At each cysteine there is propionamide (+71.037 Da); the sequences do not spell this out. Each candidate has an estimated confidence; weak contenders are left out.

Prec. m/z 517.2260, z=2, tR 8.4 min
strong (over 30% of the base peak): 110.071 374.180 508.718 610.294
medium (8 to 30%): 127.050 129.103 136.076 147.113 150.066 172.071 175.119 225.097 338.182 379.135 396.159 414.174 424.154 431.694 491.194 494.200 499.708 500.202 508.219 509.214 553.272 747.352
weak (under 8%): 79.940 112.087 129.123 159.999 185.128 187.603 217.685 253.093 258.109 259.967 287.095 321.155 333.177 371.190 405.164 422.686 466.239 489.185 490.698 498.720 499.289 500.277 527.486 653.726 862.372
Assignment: GNDHGSQYR
Certainty: 99%
Alternatives: none
Modified residues: none; Precursor mass error: +0.1 ppm; Bonds covered: 7 of 8; Taxon: Bos taurus; Order taken from the database: G1-N2
Interpreted peaks:
imm H: 110.071
imm R-NH3: 112.087
imm Y: 136.076
b_2: 172.071
y_1: 175.119
DH-CO internal: 225.097
DH internal: 253.093
b_3: 287.095
y_2-NH3: 321.155
y_2: 338.182
y_6^2: 374.180
a_4: 396.159
y_7-H2O^2: 422.686
b_4: 424.154
y_7^2: 431.694
y_3: 466.239
prec-H2O^2: 508.219
prec-NH3^2: 508.718
y_4: 553.272
y_5: 610.294
y_6: 747.352
y_7: 862.372

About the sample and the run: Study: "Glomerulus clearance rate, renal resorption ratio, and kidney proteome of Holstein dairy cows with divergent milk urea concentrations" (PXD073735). Sampled organism(s): Bos taurus. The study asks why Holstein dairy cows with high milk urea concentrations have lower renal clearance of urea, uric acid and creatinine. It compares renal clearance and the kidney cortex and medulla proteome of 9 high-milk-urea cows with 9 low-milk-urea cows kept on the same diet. Recorded for this sample: strain: German Holstein; material: kidney cortex and medulla; medium: total mixed ration, 15% crude protein. Enzyme: trypsin. The mass spectrometer was Q Exactive HF.